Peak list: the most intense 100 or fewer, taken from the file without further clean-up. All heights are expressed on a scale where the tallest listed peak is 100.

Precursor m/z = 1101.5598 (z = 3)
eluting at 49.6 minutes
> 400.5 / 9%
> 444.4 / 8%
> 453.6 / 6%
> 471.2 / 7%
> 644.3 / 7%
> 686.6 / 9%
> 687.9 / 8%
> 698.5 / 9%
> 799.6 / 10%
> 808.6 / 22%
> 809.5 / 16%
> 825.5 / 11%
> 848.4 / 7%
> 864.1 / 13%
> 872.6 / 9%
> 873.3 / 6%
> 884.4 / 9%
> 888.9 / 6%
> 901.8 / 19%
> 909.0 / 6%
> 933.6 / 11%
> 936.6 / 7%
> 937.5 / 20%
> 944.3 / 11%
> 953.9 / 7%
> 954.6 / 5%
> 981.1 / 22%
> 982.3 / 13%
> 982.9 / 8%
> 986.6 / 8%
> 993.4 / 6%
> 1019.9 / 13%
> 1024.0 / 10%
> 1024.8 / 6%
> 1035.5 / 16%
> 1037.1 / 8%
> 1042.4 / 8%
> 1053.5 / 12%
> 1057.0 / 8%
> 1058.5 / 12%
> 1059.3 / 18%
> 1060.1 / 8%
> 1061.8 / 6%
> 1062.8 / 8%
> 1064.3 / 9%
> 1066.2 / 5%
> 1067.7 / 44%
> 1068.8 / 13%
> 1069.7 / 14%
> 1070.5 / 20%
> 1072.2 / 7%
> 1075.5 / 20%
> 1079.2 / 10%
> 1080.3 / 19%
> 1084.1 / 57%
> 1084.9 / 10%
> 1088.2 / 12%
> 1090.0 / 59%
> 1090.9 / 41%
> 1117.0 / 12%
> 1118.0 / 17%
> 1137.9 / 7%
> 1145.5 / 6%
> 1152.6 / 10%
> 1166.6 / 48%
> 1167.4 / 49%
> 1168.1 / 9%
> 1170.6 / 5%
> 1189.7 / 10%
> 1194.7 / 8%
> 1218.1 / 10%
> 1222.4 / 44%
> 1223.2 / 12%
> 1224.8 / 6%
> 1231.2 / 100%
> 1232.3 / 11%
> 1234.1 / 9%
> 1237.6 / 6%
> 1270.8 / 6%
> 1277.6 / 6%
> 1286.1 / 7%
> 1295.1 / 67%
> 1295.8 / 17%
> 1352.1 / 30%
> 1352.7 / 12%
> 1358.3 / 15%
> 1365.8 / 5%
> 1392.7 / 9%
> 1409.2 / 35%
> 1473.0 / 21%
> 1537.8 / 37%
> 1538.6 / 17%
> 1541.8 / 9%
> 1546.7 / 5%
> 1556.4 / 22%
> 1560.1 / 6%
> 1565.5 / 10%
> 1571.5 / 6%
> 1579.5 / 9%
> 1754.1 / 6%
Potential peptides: {"QTEELNKQVVSSSEQLQSC(cam)QAEIIELRR": "high, 99%"}
Calculated mass: 3301.6572 Da
Mass error: +0.1 ppm
Explained intensity: 25%
Neutral mass: 3301.658 Da
Assigned peaks: 444.4 (y3), 686.6 (y5), 799.6 (y6), 400.5 (y6++), 644.3 (y10++), 687.9 (y11++), 808.6 (y13++), 872.6 (y14++), 1024.0 (y17++), 1067.7 (y18++), 1117.0 (y19++), 1166.6 (y20++), 1295.1 (y22++), 1352.1 (y23++), 901.8 (y23+++), 1473.0 (y25++), 1070.5 (b9), 1365.8 (b24++), 471.2 (b4-NH3), 954.6 (b8-NH3), 1152.6 (b20++ or b10-NH3)

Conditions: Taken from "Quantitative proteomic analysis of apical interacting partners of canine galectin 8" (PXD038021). Organism of origin: Canis lupus familiaris. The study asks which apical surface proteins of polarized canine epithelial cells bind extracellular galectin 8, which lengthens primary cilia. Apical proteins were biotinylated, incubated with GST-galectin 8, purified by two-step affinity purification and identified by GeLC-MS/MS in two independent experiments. The sample: treatment: GST-galectin 8 pull-down; extract: apical biotinylation and two-step affinity purification. The digestion used trypsin. The instrument was LTQ Orbitrap Elite, and the fragmentation method was CID. Fragments were measured at unit resolution, so match them within 0.5 m/z.